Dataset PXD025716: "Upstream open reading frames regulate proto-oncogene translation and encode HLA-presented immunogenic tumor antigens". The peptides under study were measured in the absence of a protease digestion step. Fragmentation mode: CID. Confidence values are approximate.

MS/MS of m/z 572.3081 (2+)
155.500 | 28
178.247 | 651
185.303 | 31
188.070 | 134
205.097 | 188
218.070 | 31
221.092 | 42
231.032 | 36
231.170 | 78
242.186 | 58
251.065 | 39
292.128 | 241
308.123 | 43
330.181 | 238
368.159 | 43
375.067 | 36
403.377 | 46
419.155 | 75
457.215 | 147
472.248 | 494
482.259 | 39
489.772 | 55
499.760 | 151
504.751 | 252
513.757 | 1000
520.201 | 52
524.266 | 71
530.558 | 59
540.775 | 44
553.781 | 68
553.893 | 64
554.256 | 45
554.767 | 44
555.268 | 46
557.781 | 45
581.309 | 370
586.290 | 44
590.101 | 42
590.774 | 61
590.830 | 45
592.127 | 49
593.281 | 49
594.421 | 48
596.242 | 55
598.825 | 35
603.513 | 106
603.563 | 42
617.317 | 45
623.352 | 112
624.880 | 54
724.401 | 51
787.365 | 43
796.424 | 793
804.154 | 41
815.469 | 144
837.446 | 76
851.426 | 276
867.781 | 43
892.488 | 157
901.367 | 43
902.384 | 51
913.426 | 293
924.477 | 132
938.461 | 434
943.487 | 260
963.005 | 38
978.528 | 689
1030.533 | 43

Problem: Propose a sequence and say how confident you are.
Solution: ISFPLKEYF
Estimated probability: 0.99

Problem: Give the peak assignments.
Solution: b3-H2O = 330.181, y7²⁺ = 472.248, b8²⁺ = 489.772, y4 = 586.290, y6 = 796.424, b7 = 815.469, y7 = 943.487, b8 = 978.528, y8 = 1030.533

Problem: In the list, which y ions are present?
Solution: y4, y6, y7 and y8.

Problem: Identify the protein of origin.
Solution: ATPase MORC2 (MORC2, Q9Y6X9), residues 943 to 951.

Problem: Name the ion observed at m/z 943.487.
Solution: The annotation at m/z 943.487 is y7, which stands for the last 7 residues (FPLKEYF), charge 1+.